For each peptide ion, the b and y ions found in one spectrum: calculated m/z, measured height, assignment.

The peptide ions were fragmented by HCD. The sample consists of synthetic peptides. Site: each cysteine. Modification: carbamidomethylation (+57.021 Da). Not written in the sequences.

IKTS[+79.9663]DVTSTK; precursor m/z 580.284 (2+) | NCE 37
147.113=779 [y_1]
242.186=619 [b_2]
248.160=629 [y_2]
335.193=949 [y_3]
343.234=110 [b_3]
436.240=999 [y_4]
523.742=669 [y_9^2+]
535.309=749 [y_5]
625.259=60 [b_5]
650.336=370 [y_6]
724.328=40 [b_6]
817.334=130 [y_7]
918.382=150 [y_8]
1046.477=60 [y_9]

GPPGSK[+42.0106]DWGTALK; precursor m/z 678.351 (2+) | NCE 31
147.113=50 [y_1]
155.081=350 [b_2]
252.134=30 [b_3]
260.197=40 [y_2]
309.156=30 [b_4]
331.234=20 [y_3]
396.188=20 [b_5]
489.303=50 [y_5]
601.314=220 [y_11^2+]
649.841=230 [y_12^2+]
675.382=130 [y_6]
681.320=20 [b_7]
790.409=70 [y_7]
924.421=40 [b_9]
960.515=50 [y_8]
1047.547=70 [y_9]
1096.506=20 [b_11]
1104.568=180 [y_10]
1201.621=999 [y_11]

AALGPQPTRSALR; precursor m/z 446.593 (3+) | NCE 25
143.081=100 [b_2]
175.119=20 [y_1]
256.166=30 [b_3]
313.187=20 [b_4]
400.741=70 [y_7^2+]
446.272=20 [y_4]
464.770=10 [y_8^2+]
513.296=430 [y_9^2+]
541.807=999 [y_10^2+]
598.349=649 [y_11^2+]
633.867=60 [y_12^2+]

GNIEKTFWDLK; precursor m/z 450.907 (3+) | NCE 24
147.113=170 [y_1]
172.072=509 [b_2]
260.197=769 [y_2]
281.155=70 [y_4^2+]
285.156=40 [b_3]
354.689=70 [y_5^2+]
375.224=310 [y_3]
405.213=20 [y_6^2+]
469.261=370 [y_7^2+]
533.782=549 [y_8^2+]
561.303=819 [y_4]
590.324=999 [y_9^2+]
643.341=50 [b_6]
647.346=10 [y_10^2+]
708.372=260 [y_5]
809.419=330 [y_6]
937.514=120 [y_7]
1066.557=40 [y_8]

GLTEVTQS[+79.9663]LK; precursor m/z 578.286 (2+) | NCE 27
147.113=180 [y_1]
171.113=330 [b_2]
260.197=70 [y_2]
272.160=300 [b_3]
378.189=40 [y_6^2+]
401.203=140 [b_4]
427.195=110 [y_3]
493.234=290 [y_8^2+]
500.271=70 [b_5]
555.254=70 [y_4]
601.319=30 [b_6]
656.302=909 [y_5]
755.370=999 [y_6]
884.412=390 [y_7]
985.460=649 [y_8]
1009.460=30 [b_9]

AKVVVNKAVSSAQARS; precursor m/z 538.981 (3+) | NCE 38
106.050=30 [y_1]
200.139=549 [b_2]
262.151=30 [y_2]
299.208=310 [b_3]
306.197=40 [b_6^2+]
333.188=80 [y_3]
398.276=80 [b_4]
405.763=20 [b_8^2+]
461.247=140 [y_4]
497.345=40 [b_5]
502.778=130 [y_10^2+]
532.284=190 [y_5]
559.799=120 [y_11^2+]
609.333=100 [y_12^2+]
611.388=180 [b_6]
619.316=370 [y_6]
658.868=110 [y_13^2+]
706.348=999 [y_7]
708.402=90 [y_14^2+]
739.482=30 [b_7]
805.416=679 [y_8]
810.520=20 [b_8]
876.453=709 [y_9]
1004.548=120 [y_10]
1118.591=150 [y_11]
1217.660=60 [y_12]